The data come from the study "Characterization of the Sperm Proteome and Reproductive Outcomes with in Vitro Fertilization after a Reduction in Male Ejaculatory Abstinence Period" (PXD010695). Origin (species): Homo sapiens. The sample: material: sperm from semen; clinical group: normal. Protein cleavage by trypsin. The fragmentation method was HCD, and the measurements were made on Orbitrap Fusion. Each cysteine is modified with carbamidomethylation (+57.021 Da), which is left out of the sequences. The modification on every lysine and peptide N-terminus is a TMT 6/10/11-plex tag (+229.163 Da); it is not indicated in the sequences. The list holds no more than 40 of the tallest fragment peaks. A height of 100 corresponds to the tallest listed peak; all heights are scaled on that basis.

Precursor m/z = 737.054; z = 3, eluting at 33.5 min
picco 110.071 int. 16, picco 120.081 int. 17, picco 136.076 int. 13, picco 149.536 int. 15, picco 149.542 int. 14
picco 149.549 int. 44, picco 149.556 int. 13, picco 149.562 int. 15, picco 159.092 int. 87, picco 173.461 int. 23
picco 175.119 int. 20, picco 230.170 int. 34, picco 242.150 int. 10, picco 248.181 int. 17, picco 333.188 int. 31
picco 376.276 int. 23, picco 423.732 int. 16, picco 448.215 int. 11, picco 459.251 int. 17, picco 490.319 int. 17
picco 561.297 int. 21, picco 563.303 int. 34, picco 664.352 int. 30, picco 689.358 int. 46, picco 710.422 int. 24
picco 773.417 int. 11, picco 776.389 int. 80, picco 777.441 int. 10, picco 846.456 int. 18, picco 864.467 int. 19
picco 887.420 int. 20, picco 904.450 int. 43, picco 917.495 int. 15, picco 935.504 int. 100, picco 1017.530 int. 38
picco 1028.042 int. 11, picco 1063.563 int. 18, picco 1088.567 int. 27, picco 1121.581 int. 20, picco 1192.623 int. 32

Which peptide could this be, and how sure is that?
AFN[+0.9840]TISAWALQSGALDASR (prob. 95%)

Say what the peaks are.
120.08,F immonium
159.09,W immonium
175.12,y1+
230.17,intact tag
242.15,int. LQ
333.19,y3+
448.22,y4+
561.30,y5+
563.30,b3+
664.35,b4+
689.36,y7+
776.39,y8+
777.44,b5+
846.46,b6-H2O+
864.47,b6+
887.42,y9-NH3+
904.45,y9+
917.50,b7-H2O+
935.50,b7+
1017.53,y10+
1088.57,y11+
1121.58,b8+
1192.62,b9+

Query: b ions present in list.
b3, b4, b5, b6, b7, b8 and b9.

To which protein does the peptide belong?
Metalloreductase STEAP4 (STEAP4, Q687X5), residues 133 to 151.